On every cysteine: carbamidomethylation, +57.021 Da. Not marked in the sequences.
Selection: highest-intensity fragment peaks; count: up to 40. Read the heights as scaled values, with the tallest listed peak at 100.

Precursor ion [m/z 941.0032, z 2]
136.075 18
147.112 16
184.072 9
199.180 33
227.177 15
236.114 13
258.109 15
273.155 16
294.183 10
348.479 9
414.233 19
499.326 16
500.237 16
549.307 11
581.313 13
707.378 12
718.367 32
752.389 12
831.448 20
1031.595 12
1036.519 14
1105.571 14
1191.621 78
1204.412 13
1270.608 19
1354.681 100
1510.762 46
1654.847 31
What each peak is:
- y1+ +K, 147.112
- y2+ +F, 294.183
- y5+ +GMV, 581.313
- y6+ +H, 718.367
- y7+ +L, 831.448
- y11+, 1191.621
- y12+ +Y, 1354.681
- y14+ +GV, 1510.762
- y16+ +GS, 1654.847
- b2+ +IL, 227.177
- a2+, 199.180
- Imm-Y, 136.075
Peptide: ILGSGVYSSSVLHGMVFK [confident]
PTMs: none
Monoisotopic mass: 1879.9866 Da
Error: +2.8 ppm
Explained intensity: 65%
Cleavages seen: 9 of 17
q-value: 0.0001
Measured neutral mass: 1879.992 Da
Residues the ladder does not order: G3-S4, G5-V6, S8-V11, G14-V16

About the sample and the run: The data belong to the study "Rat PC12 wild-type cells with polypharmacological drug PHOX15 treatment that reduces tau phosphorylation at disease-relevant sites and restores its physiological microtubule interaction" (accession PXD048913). Taxonomy: Rattus norvegicus. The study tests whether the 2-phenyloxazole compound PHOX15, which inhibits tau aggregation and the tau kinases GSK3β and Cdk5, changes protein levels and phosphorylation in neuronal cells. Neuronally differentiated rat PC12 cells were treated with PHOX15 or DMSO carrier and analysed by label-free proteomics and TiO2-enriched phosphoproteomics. The protease used was trypsin. Recorded on Q Exactive.